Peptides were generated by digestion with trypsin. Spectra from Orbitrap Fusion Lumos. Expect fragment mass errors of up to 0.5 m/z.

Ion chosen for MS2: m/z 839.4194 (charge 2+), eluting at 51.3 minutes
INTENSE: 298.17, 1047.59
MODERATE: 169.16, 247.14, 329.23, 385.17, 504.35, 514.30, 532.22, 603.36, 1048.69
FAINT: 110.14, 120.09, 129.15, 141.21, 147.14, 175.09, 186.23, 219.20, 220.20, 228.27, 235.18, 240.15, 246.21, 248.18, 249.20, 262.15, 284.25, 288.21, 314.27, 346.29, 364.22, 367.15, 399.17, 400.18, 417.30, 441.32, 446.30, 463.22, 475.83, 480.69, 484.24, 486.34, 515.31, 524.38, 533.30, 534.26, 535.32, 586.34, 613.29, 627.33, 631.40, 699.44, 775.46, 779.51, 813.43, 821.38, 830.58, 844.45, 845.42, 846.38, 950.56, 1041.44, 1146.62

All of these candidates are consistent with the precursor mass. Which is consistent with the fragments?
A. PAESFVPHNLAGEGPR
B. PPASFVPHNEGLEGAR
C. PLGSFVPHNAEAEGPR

The answer is A.

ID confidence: 0.99
Assignments: 175.09: y1 +R, 329.23: y3 +GP, 586.34: y6 +AGE, 699.44: y7 +L, 813.43: y8 +N, 950.56: y9 +H, 475.83: y9^2, 1047.59: y10 +P, 524.38: y10^2, 1146.62: y11 +V, 169.16: b2 +PA, 298.17: b3 +E, 385.17: b4 +S, 532.22: b5 +F, 631.40: b6 +V, 441.32: y4-NH3, 367.15: b4-H2O, 514.30: b5-H2O, 613.29: b6-H2O, 141.21: a2, 504.35: a5, 603.36: a6, 830.58: precursor-H2O^2, 110.14: H immonium, 120.09: F immonium, 533.30: b5 13C, 1048.69: y10 13C